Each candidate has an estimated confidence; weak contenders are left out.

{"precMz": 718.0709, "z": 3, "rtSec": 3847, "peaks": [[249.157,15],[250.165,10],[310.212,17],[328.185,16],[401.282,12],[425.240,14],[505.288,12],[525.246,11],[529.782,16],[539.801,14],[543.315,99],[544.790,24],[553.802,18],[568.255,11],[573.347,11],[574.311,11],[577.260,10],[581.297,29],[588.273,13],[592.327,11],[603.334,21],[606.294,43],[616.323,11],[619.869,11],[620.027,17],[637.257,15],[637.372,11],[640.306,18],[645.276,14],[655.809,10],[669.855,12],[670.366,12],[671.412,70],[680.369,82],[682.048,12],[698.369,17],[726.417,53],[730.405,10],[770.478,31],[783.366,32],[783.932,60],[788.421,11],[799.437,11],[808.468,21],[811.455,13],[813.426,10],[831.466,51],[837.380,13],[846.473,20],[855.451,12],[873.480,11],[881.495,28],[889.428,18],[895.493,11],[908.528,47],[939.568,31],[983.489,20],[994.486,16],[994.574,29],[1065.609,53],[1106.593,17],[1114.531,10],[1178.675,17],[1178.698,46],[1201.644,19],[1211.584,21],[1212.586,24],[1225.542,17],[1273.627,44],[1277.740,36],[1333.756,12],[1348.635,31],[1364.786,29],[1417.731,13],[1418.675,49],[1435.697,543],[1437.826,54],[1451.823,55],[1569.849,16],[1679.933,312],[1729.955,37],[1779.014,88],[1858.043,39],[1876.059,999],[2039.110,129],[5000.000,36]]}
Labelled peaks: 543.315 y5; 671.412 y6 +K; 770.478 y7 +V; 994.574 y9 +SH; 1065.609 y10 +A; 1178.698 y11 +L; 1364.786 y13 +SV; 1451.823 y14 +S; 726.417 y14 2+; 783.932 y15 2+ +D; 1679.933 y16 +L; 1779.014 y17 +V; 1876.059 y18 +P; 2039.110 y19 +Y; 788.421 b7; 831.466 y16-H2O 2+; 881.495 y17-NH3 2+; 1858.043 y18-H2O; 249.157 a2; 310.212 internal-PVL; 328.185 internal-VLD; 425.240 internal-PVLD
Matches: {"IYPVLDSSVLASHVKPALDK": 0.99}
PTMs: none; Formula: C99H162N24O29; Calculated mass: 2151.1940 Da; Backbone bonds with an ion: 13 of 19; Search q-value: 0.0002; Residues whose order the peaks leave open: S8-V9, S12-H13, P16-K20

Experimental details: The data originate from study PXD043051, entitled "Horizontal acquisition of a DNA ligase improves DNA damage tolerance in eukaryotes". The sample was taken from Adineta vaga. Conditions of this sample: material: whole animal soluble protein extract. Digestion enzyme: trypsin. The measurements were made on timsTOF Pro.